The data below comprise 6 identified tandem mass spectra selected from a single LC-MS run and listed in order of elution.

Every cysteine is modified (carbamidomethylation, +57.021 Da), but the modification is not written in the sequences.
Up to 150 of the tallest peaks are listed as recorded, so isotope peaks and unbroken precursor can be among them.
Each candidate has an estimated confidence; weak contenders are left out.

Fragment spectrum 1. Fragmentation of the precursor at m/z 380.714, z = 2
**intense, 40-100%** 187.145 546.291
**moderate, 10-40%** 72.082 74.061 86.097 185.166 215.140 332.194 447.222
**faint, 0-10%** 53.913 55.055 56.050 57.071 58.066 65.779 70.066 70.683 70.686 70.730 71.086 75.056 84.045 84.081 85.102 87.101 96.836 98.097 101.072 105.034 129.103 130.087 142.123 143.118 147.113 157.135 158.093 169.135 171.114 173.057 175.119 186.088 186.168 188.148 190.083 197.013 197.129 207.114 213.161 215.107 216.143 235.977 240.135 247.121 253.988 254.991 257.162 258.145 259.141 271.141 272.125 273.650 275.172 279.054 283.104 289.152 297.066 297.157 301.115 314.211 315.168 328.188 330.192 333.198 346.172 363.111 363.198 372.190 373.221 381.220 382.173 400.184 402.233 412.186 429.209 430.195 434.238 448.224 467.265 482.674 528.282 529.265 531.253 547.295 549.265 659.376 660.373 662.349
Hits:
1. TLVDGQK	99%
What each peak is: 72.08 is Imm-V; 74.06 is a1; 84.05 is Imm-Q-NH3; 84.08 is Imm-K-NH3; 86.10 is Imm-L/I; 87.10 is Imm-L/I isotope; 101.07 is Imm-Q; 129.10 is y1-H2O; 130.09 is y1-NH3; 147.11 is y1; 158.09 is internal GQ-CO; 173.06 is internal DG; 186.09 is internal GQ; 187.15 is a2; 188.15 is a2 isotope; 197.13 is b2-H2O; 215.11 is y4-H2O++; 215.14 is b2; 216.14 is b2 isotope; 257.16 is y2-H2O; 258.15 is y2-NH3; 272.13 is internal VDG; 273.65 is y5++; 275.17 is y2; 301.12 is internal DGQ; 314.21 is b3; 315.17 is y3-NH3; 330.19 is y6++; 332.19 is y3; 333.20 is y3 isotope; 400.18 is internal VDGQ; 429.21 is y4-H2O; 430.20 is y4-NH3; 447.22 is y4; 448.22 is y4 isotope; 528.28 is y5-H2O; 529.27 is y5-NH3; 546.29 is y5; 547.30 is y5 isotope; 659.38 is y6
Further peaks fit a co-eluting peptide: VLDASTR [z=2] - 175.12 is y1; 213.16 is b2; 328.19 is b3; 363.20 is y3; 434.24 is y4; 549.27 is y5; 662.35 is y6

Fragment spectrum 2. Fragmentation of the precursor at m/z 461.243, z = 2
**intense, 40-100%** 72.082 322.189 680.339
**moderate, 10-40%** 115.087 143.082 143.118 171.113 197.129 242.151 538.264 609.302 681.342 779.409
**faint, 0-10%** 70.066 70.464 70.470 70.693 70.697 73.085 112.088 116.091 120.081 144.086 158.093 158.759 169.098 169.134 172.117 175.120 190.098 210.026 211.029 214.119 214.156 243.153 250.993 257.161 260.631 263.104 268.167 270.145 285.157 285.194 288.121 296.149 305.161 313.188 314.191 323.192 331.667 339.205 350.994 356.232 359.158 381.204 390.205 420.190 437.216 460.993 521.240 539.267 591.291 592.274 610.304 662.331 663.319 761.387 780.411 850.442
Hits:
1. AAVAATDFR	99%
What each peak is: 72.08 is Imm-V; 73.09 is Imm-V isotope; 112.09 is Imm-R-NH3; 115.09 is a2; 116.09 is a2 isotope; 120.08 is Imm-F; 143.08 is b2; 143.12 is internal AV-CO; 144.09 is b2 isotope; 158.09 is y1-NH3; 171.11 is internal AV; 172.12 is internal AV isotope; 175.12 is y1; 214.16 is a3; 242.15 is b3; 243.15 is b3 isotope; 260.63 is y4-H2O++; 263.10 is internal DF; 285.19 is a4; 288.12 is internal ATD; 296.15 is y5-H2O++; 305.16 is y2-NH3; 313.19 is b4; 314.19 is b4 isotope; 322.19 is y2; 323.19 is y2 isotope; 331.67 is y6-H2O++; 359.16 is internal AATD; 381.20 is y7-H2O++; 390.21 is y7++; 420.19 is y3-NH3; 437.22 is y3; 521.24 is y4-NH3; 538.26 is y4; 539.27 is y4 isotope; 591.29 is y5-H2O; 592.27 is y5-NH3; 609.30 is y5; 610.30 is y5 isotope; 662.33 is y6-H2O; 663.32 is y6-NH3; 680.34 is y6; 681.34 is y6 isotope; 779.41 is y7; 780.41 is y7 isotope; 850.44 is y8

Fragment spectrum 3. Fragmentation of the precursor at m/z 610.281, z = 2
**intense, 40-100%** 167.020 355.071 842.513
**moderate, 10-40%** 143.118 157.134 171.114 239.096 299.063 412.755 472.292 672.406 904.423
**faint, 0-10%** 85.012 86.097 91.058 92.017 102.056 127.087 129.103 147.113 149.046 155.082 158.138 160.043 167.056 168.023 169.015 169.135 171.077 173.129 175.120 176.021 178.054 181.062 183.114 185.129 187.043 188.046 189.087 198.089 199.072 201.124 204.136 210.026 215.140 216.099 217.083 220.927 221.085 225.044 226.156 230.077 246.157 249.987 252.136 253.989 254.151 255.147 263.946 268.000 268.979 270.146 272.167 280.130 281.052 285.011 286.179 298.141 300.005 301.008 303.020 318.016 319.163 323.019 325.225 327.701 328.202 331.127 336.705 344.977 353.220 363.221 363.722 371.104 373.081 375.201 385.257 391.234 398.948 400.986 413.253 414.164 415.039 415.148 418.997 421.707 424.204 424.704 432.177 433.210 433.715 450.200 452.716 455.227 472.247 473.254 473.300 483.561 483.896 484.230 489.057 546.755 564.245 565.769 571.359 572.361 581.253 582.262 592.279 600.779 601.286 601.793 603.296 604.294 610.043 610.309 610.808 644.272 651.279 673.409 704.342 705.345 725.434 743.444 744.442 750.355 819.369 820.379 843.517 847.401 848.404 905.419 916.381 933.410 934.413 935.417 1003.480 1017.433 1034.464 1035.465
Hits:
1. ESVGPVSNMDGK	90%
What each peak is: 102.06 is a1; 129.10 is y1-H2O; 147.11 is y1; 189.09 is a2; 199.07 is b2-H2O; 204.14 is y2; 217.08 is b2; 298.14 is b3-H2O; 319.16 is y3; 424.20 is y8++; 424.70 is y8++ isotope; 450.20 is y4; 452.72 is y9++; 564.25 is y5; 651.28 is y6; 750.36 is y7; 847.40 is y8; 848.40 is y8 isotope; 904.42 is y9; 905.42 is y9 isotope; 1003.48 is y10

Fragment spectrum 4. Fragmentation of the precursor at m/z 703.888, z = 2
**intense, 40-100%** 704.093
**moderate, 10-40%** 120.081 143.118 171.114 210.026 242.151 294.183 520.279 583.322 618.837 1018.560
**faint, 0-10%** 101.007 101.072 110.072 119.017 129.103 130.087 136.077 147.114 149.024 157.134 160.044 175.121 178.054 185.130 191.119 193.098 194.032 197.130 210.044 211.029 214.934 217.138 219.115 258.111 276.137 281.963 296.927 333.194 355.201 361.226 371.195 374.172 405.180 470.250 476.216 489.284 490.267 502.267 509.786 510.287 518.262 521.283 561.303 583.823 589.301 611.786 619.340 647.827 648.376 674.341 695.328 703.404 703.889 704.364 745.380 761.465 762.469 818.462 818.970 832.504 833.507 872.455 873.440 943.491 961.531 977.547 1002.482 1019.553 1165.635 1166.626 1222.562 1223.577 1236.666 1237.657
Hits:
1. AVAFGEALKPEFK	99%
What each peak is: 120.08 is Imm-F; 129.10 is y1-H2O; 130.09 is y1-NH3; 143.12 is a2; 147.11 is y1; 157.13 is internal AL-CO; 171.11 is b2; 185.13 is internal AL; 191.12 is internal AF-CO; 219.12 is internal AF; 242.15 is b3; 258.11 is internal GEA; 276.14 is internal AFG; 294.18 is y2; 355.20 is internal KPE; 371.20 is internal GEAL; 374.17 is internal PEF; 405.18 is internal AFGE; 502.27 is y4-H2O; 509.79 is y9++; 510.29 is y9++ isotope; 520.28 is y4; 521.28 is y4 isotope; 583.32 is y10++; 583.82 is y10++ isotope; 618.84 is y11++; 619.34 is y11++ isotope; 648.38 is y5; 703.89 is prec++; 761.47 is y6; 762.47 is y6 isotope; 832.50 is y7; 833.51 is y7 isotope; 961.53 is y8; 1018.56 is y9; 1165.64 is y10; 1236.67 is y11

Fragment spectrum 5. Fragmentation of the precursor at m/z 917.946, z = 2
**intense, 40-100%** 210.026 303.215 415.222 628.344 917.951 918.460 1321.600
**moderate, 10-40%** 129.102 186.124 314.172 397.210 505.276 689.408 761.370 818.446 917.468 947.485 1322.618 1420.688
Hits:
1. VDVTVDQMEELASDKR	90%
What each peak is: 303.22 is y2; 314.17 is b3; 397.21 is b4-H2O; 415.22 is b4; 505.28 is y4; 689.41 is y6; 761.37 is y13++; 818.45 is y7; 917.95 is prec++; 918.46 is prec++ isotope; 947.49 is y8; 1321.60 is y11; 1420.69 is y12

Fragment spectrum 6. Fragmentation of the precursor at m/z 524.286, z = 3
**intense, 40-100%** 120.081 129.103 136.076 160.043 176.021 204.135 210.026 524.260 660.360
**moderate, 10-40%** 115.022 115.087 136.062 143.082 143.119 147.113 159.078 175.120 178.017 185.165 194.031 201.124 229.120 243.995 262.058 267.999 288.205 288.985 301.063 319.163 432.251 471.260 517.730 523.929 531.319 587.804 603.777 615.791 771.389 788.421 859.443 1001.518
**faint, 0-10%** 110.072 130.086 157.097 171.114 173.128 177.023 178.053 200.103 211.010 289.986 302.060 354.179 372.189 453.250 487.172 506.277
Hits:
1. VGNTVVAAAQEVIDGK	99%
What each peak is: 129.10 is a2; 130.09 is y1-NH3; 147.11 is y1; 157.10 is b2; 204.14 is y2; 319.16 is y3; 354.18 is b4-H2O; 372.19 is b4; 432.25 is y4; 453.25 is b5-H2O; 471.26 is b5; 531.32 is y5; 660.36 is y6; 771.39 is y7-NH3; 788.42 is y7; 859.44 is y8; 1001.52 is y10

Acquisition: Digestion was done with trypsin. Spectra from Q Exactive.